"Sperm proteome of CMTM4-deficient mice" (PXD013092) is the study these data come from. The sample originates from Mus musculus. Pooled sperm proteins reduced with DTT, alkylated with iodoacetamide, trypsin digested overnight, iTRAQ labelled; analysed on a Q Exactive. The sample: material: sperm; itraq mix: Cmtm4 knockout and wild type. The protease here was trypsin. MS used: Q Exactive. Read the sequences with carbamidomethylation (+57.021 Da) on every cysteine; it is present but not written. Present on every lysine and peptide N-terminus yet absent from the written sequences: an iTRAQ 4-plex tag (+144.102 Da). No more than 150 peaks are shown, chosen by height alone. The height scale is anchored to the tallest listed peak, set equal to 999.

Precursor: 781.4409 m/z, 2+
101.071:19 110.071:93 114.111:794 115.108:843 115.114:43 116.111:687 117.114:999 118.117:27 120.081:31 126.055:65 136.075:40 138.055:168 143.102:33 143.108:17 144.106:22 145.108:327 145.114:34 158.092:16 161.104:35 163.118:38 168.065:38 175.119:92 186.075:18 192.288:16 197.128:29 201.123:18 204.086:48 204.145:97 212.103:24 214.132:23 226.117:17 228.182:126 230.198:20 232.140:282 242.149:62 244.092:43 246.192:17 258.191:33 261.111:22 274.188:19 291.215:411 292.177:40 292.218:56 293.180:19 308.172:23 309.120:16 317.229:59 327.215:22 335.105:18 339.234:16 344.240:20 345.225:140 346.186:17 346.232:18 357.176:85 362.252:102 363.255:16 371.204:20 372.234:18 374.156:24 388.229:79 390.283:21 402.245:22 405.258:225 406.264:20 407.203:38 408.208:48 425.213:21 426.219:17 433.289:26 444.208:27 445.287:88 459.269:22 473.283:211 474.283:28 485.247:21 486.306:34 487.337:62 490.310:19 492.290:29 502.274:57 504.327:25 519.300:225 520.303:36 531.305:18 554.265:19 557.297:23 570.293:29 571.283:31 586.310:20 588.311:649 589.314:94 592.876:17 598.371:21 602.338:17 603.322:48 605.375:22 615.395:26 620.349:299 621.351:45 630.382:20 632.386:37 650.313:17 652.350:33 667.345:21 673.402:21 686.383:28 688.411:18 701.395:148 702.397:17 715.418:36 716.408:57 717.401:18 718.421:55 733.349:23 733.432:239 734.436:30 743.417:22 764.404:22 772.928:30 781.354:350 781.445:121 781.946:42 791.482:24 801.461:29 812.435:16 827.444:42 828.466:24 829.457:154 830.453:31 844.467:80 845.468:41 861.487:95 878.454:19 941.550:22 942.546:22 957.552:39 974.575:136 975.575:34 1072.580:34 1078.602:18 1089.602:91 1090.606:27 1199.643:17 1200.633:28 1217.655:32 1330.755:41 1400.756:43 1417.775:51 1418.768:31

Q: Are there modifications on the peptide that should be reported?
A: No reportable modification.

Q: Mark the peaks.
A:
291.22 → y1 +K
405.26 → y2 +N
519.30 → y3 +N
620.35 → y4 +T
733.43 → y5 +L
861.49 → y6 +Q
974.58 → y7 +L
1089.60 → y8 +D
1217.66 → y9 +Q
1330.76 → y10 +L
232.14 → b1 +S
345.23 → b2 +L
473.28 → b3 +Q
588.31 → b4 +D
701.40 → b5 +L
829.46 → b6 +Q
274.19 → y1-17
388.23 → y2-17
502.27 → y3-17
602.34 → y4-18
603.32 → y4-17
715.42 → y5-18
716.41 → y5-17
844.47 → y6-17
957.55 → y7-17
1072.58 → y8-17
1199.64 → y9-18
1200.63 → y9-17
327.22 → b2-18
571.28 → b4-17
812.44 → b6-17
204.15 → a1
317.23 → a2
445.29 → a3
673.40 → a5
801.46 → a6
772.93 → precursor-17^2+
781.45 → precursor^2+
242.15 → int LQ
244.09 → int QD
357.18 → int LQD
101.07 → imm(Q)
145.11 → intact tag
114.11 → tag reporter
115.11 → tag reporter
115.11 → tag reporter
116.11 → tag reporter
117.11 → tag reporter
118.12 → tag reporter 13C
292.22 → y1 13C
346.23 → b2 13C
406.26 → y2 13C
474.28 → b3 13C
520.30 → y3 13C
589.31 → b4 13C
621.35 → y4 13C
702.40 → b5 13C
734.44 → y5 13C
781.95 → precursor^2+ 13C
830.45 → b6 13C
845.47 → y6-17 13C
975.58 → y7 13C
1090.61 → y8 13C

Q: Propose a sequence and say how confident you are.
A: SLQDLQLTNNK
Reliability: 99%

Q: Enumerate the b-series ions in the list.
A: b1, b2, b3, b4, b5 and b6.

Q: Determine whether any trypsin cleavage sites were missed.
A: No, none.

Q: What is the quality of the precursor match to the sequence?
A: Calculation gives m/z 781.4430, hence an error of -2.7 ppm.

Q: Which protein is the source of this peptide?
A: Lumican (Lum, P51885), residues 138 to 148.